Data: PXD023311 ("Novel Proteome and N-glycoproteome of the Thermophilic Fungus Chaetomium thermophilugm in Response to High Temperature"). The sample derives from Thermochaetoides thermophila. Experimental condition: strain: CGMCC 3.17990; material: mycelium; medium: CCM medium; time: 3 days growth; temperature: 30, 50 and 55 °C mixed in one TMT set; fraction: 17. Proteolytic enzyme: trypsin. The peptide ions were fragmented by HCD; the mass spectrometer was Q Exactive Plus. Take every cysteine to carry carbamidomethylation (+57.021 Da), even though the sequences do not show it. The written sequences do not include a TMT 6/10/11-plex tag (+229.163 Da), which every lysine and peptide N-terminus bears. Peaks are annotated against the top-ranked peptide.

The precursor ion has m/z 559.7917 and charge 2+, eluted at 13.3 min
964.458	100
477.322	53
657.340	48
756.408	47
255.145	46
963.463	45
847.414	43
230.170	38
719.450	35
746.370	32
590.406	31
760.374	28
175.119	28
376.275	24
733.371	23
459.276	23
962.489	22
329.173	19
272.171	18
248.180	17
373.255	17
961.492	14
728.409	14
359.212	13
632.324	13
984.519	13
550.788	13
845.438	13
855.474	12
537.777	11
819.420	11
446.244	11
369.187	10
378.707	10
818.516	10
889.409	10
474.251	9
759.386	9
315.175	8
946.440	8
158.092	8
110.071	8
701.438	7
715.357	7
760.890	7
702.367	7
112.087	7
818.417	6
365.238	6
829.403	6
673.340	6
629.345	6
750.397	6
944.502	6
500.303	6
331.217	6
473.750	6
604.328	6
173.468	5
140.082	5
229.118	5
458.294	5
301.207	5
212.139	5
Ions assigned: {"175.119": "y1+", "272.171": "y2+", "673.340": "y5+", "760.374": "y6+", "359.212": "b1+", "446.244": "b2+", "632.324": "b3+", "733.371": "b4+", "847.414": "b5+", "158.092": "y1-NH3+", "255.145": "y2-NH3+", "369.187": "y3-NH3+", "715.357": "b4-H2O+", "829.403": "b5-H2O+", "331.217": "a1+", "604.328": "a3+", "819.420": "a5+", "550.788": "precursor-H2O++", "112.087": "imm R-NH3", "230.170": "tag ion"}
Putative peptide: ESWTNPR
Assignment confidence: confident
Modifications: only the fixed ones; Formula: C46[13C]4H76N13[15N]O15; Calculated mass: 1117.5719 Da; Mass error: -2.7 ppm; Cleavages seen: 6 of 6; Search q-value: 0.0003; Neutral mass: 1117.569 Da